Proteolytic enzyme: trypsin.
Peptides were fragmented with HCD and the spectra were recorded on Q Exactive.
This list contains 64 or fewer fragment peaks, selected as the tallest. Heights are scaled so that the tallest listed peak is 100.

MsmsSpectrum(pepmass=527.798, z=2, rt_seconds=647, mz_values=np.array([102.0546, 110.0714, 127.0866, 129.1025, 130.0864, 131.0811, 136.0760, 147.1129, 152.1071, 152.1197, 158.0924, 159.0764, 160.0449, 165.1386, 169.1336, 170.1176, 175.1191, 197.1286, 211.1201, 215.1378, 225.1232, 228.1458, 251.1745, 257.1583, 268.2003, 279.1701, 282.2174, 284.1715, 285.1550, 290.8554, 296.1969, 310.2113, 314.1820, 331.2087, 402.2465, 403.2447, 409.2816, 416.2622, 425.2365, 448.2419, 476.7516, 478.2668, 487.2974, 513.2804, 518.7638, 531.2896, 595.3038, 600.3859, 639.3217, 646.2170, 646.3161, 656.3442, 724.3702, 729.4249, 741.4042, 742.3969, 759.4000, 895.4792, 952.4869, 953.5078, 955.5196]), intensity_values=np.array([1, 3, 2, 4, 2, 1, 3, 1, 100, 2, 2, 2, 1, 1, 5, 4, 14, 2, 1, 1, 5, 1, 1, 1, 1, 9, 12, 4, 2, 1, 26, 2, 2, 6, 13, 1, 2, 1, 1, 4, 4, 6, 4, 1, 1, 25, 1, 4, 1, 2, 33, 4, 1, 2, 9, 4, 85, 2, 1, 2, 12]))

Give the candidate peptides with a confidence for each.
  VK[Crotonyl]LDEAGVR 0.99

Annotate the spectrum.
759.4000: y7; 646.3161: y6; 296.1969: b2; 531.2896: y5; 175.1191: y1; 402.2465: y4; 282.2174: internal K[Crotonyl]L-CO; 955.5196: y8; 279.1701: b2-NH3; 478.2668: y8²⁺; 331.2087: y3; 409.2816: b3; 310.2113: internal K[Crotonyl]L; 314.1820: y3-NH3; 158.0924: y1-NH3; 268.2003: a2; 425.2365: internal K[Crotonyl]LD; 257.1583: y2-NH3; 513.2804: y5-H2O; 102.0546: immonium E

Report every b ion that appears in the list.
b2 and b3.

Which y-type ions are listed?
y1, y3, y4, y5, y6, y7 and y8.

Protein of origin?
Succinate--CoA ligase [ADP-forming] subunit alpha (sucD, P0AGF1), residues 110 to 118.

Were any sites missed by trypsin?
Zero missed sites.